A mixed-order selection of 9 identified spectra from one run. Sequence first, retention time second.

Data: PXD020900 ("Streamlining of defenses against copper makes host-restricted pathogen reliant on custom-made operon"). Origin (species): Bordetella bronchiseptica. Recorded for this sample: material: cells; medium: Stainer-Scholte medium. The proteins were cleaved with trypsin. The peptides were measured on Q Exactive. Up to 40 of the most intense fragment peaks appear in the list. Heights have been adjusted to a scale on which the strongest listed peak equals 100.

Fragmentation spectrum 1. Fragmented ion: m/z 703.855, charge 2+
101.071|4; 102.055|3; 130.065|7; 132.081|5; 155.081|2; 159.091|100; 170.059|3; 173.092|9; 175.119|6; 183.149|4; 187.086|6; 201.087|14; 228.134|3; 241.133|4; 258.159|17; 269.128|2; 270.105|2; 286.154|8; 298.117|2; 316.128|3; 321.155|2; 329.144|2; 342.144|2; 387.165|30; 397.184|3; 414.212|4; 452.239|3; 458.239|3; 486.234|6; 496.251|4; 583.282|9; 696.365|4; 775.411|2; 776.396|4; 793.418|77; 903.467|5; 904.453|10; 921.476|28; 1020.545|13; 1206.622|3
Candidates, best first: {"AEWVQPISGTYR": "99%"}
Assignments:
101.071,immonium Q
102.055,immonium E
159.091,immonium W
173.092,a2
175.119,y1
201.087,b2
228.134,int(VQ)
258.159,int(WV-CO)
286.154,int(WV)
298.117,int(EW-H2O)
316.128,int(EW)
321.155,y2-NH3
387.165,b3
414.212,int(WVQ)
452.239,y8-H2O^2
458.239,a4
486.234,b4
496.251,y4
583.282,y5
696.365,y6
775.411,y7-H2O
776.396,y7-NH3
793.418,y7
903.467,y8-H2O
904.453,y8-NH3
921.476,y8
1020.545,y9
1206.622,y10
RT (min): 138.5

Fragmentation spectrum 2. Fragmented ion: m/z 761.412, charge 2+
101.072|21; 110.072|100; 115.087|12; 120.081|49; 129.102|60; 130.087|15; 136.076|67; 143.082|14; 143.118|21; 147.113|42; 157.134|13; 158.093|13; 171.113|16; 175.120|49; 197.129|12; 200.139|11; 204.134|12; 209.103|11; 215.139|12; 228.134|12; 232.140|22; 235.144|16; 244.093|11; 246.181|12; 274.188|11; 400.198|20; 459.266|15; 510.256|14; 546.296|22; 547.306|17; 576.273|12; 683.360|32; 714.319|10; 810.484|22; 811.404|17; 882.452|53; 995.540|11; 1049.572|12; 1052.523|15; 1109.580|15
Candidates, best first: {"LGIENLAQHSVQGR": "99%"}
Assignments:
101.072,immonium Q
110.072,immonium H
143.118,a2
158.093,y1-NH3
171.113,b2
175.120,y1
200.139,int(NL-CO)
228.134,int(NL)
232.140,y2
244.093,int(EN)
459.266,y4
510.256,b5-NH3
546.296,y5
683.360,y6
811.404,y7
882.452,y8
995.540,y9
1109.580,y10
RT (min): 112.2

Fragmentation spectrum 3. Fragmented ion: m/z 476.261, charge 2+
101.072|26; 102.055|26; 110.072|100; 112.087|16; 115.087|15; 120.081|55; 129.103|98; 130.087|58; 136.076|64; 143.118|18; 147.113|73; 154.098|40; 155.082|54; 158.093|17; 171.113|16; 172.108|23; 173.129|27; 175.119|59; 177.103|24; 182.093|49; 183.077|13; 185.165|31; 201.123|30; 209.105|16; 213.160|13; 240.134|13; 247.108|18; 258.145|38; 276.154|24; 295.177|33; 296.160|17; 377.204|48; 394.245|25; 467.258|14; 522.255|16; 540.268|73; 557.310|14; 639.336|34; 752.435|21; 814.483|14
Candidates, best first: {"QALVYTEK": "99%"}
Assignments:
101.072,a1
102.055,immonium E
129.103,y1-H2O
130.087,y1-NH3
136.076,immonium Y
147.113,y1
172.108,a2
182.093,b2-H2O
183.077,b2-NH3
185.165,int(LV-CO)
213.160,int(LV)
258.145,y2-H2O
276.154,y2
295.177,b3-H2O
296.160,b3-NH3
377.204,y3
394.245,b4-H2O
467.258,precursor-H2O^2
522.255,y4-H2O
540.268,y4
557.310,b5-H2O
639.336,y5
RT (min): 60.8

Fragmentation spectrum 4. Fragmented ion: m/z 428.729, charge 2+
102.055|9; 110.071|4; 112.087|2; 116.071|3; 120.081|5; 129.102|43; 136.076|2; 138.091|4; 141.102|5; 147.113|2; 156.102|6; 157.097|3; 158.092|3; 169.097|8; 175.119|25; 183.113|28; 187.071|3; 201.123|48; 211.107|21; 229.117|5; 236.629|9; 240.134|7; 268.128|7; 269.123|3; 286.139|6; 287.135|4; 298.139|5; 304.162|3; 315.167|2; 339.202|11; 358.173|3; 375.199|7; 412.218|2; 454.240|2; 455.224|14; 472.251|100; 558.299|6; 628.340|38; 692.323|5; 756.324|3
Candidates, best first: {"EVGVPAER": "99%"}
Assignments:
102.055,a1
112.087,immonium R-NH3
129.102,int(VG-CO)
141.102,int(PA-CO)
157.097,int(VG)
158.092,y1-NH3
169.097,int(PA)
175.119,y1
201.123,a2
211.107,b2-H2O
229.117,b2
236.629,y4^2
268.128,b3-H2O
286.139,b3
287.135,y2-NH3
298.139,int(PAE)
304.162,y2
358.173,y3-NH3
375.199,y3
454.240,y4-H2O
455.224,y4-NH3
472.251,y4
628.340,y6
RT (min): 51.6

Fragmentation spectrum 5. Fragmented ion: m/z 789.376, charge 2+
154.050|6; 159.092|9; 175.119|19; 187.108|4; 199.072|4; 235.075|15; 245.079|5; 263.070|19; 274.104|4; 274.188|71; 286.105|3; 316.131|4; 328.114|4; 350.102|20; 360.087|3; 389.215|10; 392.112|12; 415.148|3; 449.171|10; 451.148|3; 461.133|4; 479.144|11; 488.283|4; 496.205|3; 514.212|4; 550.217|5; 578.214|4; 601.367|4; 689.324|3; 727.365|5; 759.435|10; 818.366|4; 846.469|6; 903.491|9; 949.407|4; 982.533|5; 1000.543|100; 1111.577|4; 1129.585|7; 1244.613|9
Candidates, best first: {"VSM(ox)DEPGSGTLVDVR": "99%"}
Assignments:
175.119,y1
187.108,b2
235.075,int(SM(ox))
245.079,int(DE)
263.070,int(M(ox)D)
274.188,y2
316.131,b3-H2O
350.102,int(SM(ox)D)
389.215,y3
392.112,int(M(ox)DE)
449.171,b4
479.144,int(SM(ox)DE)
488.283,y4
514.212,b5-CH4SO
550.217,a5
578.214,b5
601.367,y5
759.435,y7
846.469,y8
903.491,y9
982.533,y10-H2O
1000.543,y10
1111.577,y11-H2O
1129.585,y11
1244.613,y12
RT (min): 114.6

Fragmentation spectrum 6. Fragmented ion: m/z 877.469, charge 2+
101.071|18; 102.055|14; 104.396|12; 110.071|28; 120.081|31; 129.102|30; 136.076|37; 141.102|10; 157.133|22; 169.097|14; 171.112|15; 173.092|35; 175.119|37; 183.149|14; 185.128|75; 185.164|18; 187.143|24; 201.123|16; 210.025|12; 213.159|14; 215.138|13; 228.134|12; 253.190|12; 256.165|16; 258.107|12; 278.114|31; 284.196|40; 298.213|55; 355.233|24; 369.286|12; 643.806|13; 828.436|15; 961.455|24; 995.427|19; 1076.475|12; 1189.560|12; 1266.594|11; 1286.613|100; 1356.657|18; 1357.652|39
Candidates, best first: {"IALVAPLDQC(cam)VQAAER": "99%"}
Assignments:
101.071,immonium Q
102.055,immonium E
141.102,int(AP-CO)
157.133,a2
169.097,int(AP)
171.112,int(VA)
175.119,y1
185.128,b2
185.164,int(LV-CO)
213.159,int(LV)
228.134,int(VQ)
284.196,int(ALV)
298.213,b3
355.233,int(ALVA)
643.806,y11^2
961.455,y8
1076.475,y9
1189.560,y10
1286.613,y11
1357.652,y12
RT (min): 183.9

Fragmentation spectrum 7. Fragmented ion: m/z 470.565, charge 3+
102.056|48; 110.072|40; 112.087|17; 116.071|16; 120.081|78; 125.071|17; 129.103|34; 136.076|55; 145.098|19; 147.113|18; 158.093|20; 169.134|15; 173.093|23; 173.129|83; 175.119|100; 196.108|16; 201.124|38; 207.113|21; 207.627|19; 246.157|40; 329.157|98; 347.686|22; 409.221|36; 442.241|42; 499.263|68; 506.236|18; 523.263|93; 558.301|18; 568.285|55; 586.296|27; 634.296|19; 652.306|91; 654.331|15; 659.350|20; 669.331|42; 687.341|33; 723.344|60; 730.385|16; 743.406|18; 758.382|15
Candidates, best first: {"RGDIGSTAENYAR": "99%"}
Assignments:
102.056,immonium E
112.087,immonium R-NH3
136.076,immonium Y
145.098,int(TA-CO)
158.093,y1-NH3
173.093,int(TA)
175.119,y1
246.157,y2
329.157,b3
409.221,y3
442.241,b4
499.263,b5
506.236,y4-NH3
523.263,y4
558.301,a6
568.285,b6-H2O
586.296,b6
634.296,y5-H2O
652.306,y5
659.350,a7
669.331,b7-H2O
687.341,b7
723.344,y6
730.385,a8
758.382,b8
RT (min): 59.8

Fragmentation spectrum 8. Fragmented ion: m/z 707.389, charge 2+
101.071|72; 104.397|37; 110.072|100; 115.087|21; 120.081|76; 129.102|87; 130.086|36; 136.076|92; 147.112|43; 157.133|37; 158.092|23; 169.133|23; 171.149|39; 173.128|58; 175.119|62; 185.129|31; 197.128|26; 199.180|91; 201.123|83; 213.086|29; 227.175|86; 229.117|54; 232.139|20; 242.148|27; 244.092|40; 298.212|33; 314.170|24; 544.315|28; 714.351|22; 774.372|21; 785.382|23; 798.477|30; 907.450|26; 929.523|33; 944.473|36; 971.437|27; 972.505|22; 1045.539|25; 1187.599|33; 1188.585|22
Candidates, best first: {"IIAATGLDDGAAIGR": "99%"}
Assignments:
158.092,y1-NH3
175.119,y1
199.180,a2
227.175,b2
232.139,y2
242.148,int(AIG)
244.092,int(DGA)
298.212,b3
544.315,y6
774.372,y8
944.473,y10
1045.539,y11
1187.599,y13
RT (min): 142.1

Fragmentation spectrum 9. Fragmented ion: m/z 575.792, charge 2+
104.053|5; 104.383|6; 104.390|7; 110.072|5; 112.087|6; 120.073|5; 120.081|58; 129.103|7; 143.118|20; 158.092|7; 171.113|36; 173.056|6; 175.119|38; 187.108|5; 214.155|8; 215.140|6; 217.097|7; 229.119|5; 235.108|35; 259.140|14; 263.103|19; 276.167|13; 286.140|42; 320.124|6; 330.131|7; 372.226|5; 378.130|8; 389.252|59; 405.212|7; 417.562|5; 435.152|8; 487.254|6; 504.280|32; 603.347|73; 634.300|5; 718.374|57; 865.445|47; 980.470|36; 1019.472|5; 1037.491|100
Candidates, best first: {"IGDFDVDLTR": "99%"}
Assignments:
112.087,immonium R-NH3
120.081,immonium F
143.118,a2
158.092,y1-NH3
171.113,b2
173.056,int(GD)
175.119,y1
215.140,int(LT)
229.119,int(DL)
235.108,int(DF-CO)
259.140,y2-NH3
263.103,int(DF)
276.167,y2
286.140,b3
320.124,int(GDF)
330.131,int(DVD)
372.226,y3-NH3
378.130,int(DFD)
389.252,y3
435.152,int(GDFD)
487.254,y4-NH3
504.280,y4
603.347,y5
718.374,y6
865.445,y7
980.470,y8
1019.472,y9-H2O
1037.491,y9
RT (min): 159.2